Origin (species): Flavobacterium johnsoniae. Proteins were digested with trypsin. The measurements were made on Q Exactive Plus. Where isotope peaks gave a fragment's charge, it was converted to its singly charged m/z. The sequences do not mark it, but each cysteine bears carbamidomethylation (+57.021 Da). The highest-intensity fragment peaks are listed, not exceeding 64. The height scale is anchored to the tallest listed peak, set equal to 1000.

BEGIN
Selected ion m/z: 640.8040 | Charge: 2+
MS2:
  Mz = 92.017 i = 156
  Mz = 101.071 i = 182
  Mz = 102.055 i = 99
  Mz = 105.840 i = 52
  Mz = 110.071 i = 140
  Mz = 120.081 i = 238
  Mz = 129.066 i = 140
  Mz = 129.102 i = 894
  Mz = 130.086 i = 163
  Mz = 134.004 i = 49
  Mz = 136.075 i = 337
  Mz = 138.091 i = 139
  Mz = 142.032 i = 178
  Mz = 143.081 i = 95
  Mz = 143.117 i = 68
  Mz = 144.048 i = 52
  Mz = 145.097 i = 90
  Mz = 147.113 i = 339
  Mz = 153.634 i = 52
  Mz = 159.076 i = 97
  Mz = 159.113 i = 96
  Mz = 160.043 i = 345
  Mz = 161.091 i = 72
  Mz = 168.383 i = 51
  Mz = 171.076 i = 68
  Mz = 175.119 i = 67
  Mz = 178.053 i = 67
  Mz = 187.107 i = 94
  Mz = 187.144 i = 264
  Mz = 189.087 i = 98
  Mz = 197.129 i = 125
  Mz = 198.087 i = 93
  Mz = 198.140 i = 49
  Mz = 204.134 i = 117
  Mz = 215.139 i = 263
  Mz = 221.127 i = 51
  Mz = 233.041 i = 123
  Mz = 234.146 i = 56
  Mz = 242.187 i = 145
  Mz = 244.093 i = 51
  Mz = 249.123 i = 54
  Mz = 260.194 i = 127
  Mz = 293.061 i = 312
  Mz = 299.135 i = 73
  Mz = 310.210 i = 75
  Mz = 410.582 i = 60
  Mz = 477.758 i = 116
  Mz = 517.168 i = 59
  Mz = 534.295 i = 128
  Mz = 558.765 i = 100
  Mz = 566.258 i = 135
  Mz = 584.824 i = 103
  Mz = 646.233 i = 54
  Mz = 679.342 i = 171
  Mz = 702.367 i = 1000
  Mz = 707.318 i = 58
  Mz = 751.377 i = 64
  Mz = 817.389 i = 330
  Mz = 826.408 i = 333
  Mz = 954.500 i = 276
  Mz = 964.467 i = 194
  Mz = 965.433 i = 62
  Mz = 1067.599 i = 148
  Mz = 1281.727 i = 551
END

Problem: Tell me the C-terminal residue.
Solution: Lysine, K.

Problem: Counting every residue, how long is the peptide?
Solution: Its length is 12 residues.

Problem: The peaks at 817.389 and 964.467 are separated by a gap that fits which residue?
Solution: A residue mass of 147.068, that of phenylalanine (F), matches the observed gap of 147.078.

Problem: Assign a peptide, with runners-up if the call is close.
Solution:
- AGSTFDPESELK, probability 99%

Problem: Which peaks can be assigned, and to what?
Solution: 702.367 is y_6; 129.102 is y_1-H2O; 147.113 is y_1; 817.389 is y_7; 120.081 is imm. F; 964.467 is y_8; 101.071 is a_2; 130.086 is y_1-NH3; 242.187 is y_2-H2O; 129.066 is b_2; 260.194 is y_2; 102.055 is imm. E; 198.087 is b_3-H2O; 299.135 is b_4-H2O